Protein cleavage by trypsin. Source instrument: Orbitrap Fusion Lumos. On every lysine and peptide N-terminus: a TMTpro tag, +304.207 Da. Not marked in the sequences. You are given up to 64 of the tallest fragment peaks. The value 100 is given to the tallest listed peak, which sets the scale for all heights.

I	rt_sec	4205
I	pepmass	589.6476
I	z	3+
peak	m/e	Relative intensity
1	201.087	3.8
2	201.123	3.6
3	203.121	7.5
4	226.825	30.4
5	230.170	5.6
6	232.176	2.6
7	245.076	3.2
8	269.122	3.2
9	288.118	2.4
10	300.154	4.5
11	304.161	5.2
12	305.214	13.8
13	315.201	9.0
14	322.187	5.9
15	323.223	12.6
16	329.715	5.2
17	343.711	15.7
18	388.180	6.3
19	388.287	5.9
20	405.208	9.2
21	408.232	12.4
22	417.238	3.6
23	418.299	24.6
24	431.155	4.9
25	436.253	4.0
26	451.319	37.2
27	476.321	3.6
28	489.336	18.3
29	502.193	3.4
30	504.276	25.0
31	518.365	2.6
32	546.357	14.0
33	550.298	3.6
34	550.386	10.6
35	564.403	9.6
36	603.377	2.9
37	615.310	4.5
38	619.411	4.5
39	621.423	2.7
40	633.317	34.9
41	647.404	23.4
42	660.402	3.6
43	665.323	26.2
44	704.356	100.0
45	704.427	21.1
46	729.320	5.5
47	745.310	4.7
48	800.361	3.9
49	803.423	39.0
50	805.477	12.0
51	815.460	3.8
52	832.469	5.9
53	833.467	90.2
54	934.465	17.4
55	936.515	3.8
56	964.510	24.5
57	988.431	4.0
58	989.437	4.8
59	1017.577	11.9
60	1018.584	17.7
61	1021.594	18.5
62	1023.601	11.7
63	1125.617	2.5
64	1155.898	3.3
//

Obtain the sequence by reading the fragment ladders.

The precursor sits at m/z 589.6476 with charge 3+, so the neutral mass is 1765.921 Da.

The y series goes from the C-terminus, and its starting value is water plus a proton (19.018):
y2 304.161: +285.143 = a gap that may be E + R, or V + W (this step gives no order)
y3 405.208: +101.047 = T
y4 504.276: +99.068 = V
y5 633.317: +129.041 = E
y6 704.356: +71.039 = A
y7 803.423: +99.067 = V
y8 934.465: +131.042 = M
From the last y ion to the intact peptide (MH+): 832.46 = residues left unassigned

Series: b; read from: N-terminus; start: a proton (1.007):
b1 418.299: +417.292 = L/I with the terminal +304.21
b2 489.336: +71.037 = A
b3 546.357: +57.021 = G
b4 647.404: +101.047 = T
b5 704.427: +57.023 = G
b6 833.467: +129.040 = E
b7 964.510: +131.043 = M

That gives LAGTGEMVAEVT{285.143}; these steps do not settle the rest. Read L as L or I.

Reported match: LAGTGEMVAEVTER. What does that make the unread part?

285.143: ER, 285.144 by calculation
Its calculated mass is 1765.920 Da, and the precursor gives 1765.921.

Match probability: 99%
Identified fragments:
201.087 → internal AE
201.123 → internal VT
288.118 → internal TGE
300.154 → internal VAE
304.161 → y2
305.214 → tag ion
388.180 → y3-NH3
405.208 → y3
418.299 → b1
489.336 → b2
504.276 → y4
518.365 → a3
546.357 → b3
615.310 → y5-H2O
619.411 → a4
633.317 → y5
647.404 → b4
704.356 → y6
704.427 → b5
803.423 → y7
805.477 → a6
815.460 → b6-H2O
833.467 → b6
934.465 → y8
936.515 → a7
964.510 → b7